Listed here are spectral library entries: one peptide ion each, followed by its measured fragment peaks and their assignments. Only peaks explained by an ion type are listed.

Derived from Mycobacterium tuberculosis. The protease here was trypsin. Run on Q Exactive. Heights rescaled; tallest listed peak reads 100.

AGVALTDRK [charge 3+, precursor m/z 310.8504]
129.103: 100 "y1-H2O"
519.285: 63 "y4"
703.410: 51 "y6"
147.113: 34 "y1"
632.378: 28 "y5"
130.086: 25 "y1-NH3"
P(correct): 99%

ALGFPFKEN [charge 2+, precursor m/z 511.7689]
157.133: 100 "a2"
185.128: 59 "b2"
120.081: 50 "imm(F)"
242.148: 47 "b3"
634.313: 46 "y5"
390.199: 24 "y3"
373.223: 19 "int(PFK)"
245.129: 19 "int(FP)"
217.134: 17 "int(FP-CO)"
617.304: 11 "y5-NH3"
276.169: 11 "int(FK)"
373.176: 9 "y3-NH3"
372.187: 8 "y3-H2O"
P(correct): 99%

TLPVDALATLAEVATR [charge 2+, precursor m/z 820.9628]
931.512: 100 "y9"
312.152: 85 "int(PVD)"
187.144: 76 "a2"
1230.647: 71 "y12"
860.494: 70 "y8"
1044.615: 55 "y10"
197.129: 55 "b2-H2O"
646.348: 40 "y6"
1115.634: 36 "y11"
1426.771: 33 "y14"
759.443: 29 "y7"
215.139: 24 "b2"
496.271: 21 "int(PVDAL)"
175.118: 17 "y1"
567.311: 16 "int(PVDALA)"
446.265: 14 "y4"
579.307: 10 "b6-H2O"
P(correct): 99%